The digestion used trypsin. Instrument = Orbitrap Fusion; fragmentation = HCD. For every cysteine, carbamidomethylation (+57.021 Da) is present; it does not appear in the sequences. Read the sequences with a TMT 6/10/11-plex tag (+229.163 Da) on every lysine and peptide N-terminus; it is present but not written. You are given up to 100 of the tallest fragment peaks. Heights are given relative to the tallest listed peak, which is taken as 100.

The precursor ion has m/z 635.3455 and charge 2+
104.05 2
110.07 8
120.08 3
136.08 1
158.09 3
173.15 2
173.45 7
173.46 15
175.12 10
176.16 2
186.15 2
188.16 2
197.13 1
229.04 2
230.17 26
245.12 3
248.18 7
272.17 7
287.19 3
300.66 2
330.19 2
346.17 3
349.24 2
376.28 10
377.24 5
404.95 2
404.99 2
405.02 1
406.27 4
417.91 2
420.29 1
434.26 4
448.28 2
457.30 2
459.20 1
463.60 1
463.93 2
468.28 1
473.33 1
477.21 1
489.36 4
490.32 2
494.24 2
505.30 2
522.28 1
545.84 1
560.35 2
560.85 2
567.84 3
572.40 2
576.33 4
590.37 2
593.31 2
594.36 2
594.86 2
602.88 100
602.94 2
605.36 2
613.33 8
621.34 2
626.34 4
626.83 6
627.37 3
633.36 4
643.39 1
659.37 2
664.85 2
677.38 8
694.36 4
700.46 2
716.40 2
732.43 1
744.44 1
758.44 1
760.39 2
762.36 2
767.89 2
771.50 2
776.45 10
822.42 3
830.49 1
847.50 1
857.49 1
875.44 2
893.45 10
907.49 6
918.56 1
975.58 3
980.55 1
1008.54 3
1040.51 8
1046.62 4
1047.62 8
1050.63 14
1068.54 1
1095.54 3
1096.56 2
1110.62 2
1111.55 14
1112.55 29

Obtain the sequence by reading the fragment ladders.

Precursor neutral mass is 1268.676 Da (m/z 635.3455, charge state 2+).

The y series is read from the C-terminus and starts from water plus a proton (19.018):
y1 175.12: +156.10 = R
y ion 494.24: +319.12 = a gap (residues unknown)
y ion 593.31: +99.07 = V
y ion 694.36: +101.05 = T
y ion 822.42: +128.06 = Q
y ion 893.45: +71.03 = A
End of the y ladder to MH+: 376.23 = F with the terminal +229.16

b ions in order from the N-terminus, measured from a proton (1.007):
b1 377.24: +376.23 = F with the terminal +229.16
b2 448.28: +71.04 = A
b3 576.33: +128.05 = Q
b4 677.38: +101.05 = T
b5 776.45: +99.07 = V
b6 907.49: +131.04 = M
b7 1008.54: +101.05 = T
Step from the last b ion to MH+ less water: 243.13 = a gap that could be R + S

From b 1008.54, y 175.12 and the neutral mass: 87.03 = S

For the matched peptide, FAQTVMTSR, the calculated mass is 1268.675 Da.

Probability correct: 99%
Peak assignments: 104.05 [imm(M)] | 120.08 [imm(F)] | 158.09 [y1-17] | 175.12 [y1] | 230.17 [intact tag] | 245.12 [y2-17] | 346.17 [y3-17] | 349.24 [a1] | 377.24 [b1] | 420.29 [a2] | 448.28 [b2] | 477.21 [y4-17] | 494.24 [y4] | 576.33 [b3] | 593.31 [y5] | 626.34 [precursor-18^2+] | 626.83 [precursor-17^2+] | 659.37 [b4-18] | 677.38 [b4] | 694.36 [y6] | 758.44 [b5-18] | 776.45 [b5] | 822.42 [y7] | 875.44 [y8-18] | 893.45 [y8] | 907.49 [b6] | 1008.54 [b7]